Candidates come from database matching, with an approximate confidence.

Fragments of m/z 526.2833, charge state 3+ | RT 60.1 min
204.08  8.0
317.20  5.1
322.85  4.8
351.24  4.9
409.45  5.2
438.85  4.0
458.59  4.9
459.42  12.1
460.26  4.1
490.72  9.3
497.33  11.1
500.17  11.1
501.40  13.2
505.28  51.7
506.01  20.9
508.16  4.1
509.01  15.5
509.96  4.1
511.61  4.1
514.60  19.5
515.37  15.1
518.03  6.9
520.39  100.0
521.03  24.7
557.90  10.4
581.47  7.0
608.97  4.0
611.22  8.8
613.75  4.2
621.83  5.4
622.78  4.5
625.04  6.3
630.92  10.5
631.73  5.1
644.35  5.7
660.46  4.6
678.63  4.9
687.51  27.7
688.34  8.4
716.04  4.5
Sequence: [+57.0215]-RLGIFGDTEDVLGK (prob. 65%); else anything else (prob. 35%)
Ions assigned: 204.08: y2 | 317.20: y3 | 438.85: y8(2+) | 459.42: b8(2+) | 497.33: b4 | 520.39: prec-H2O(3+) | 581.47: b10(2+) | 630.92: b11(2+) | 644.35: b5 | 660.46: y6 | 687.51: b12(2+) | 716.04: b13(2+)

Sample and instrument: Digestion of the proteins employed trypsin. Method used for fragmentation: CID. Fragment masses are of low resolution, good to about 0.5 m/z.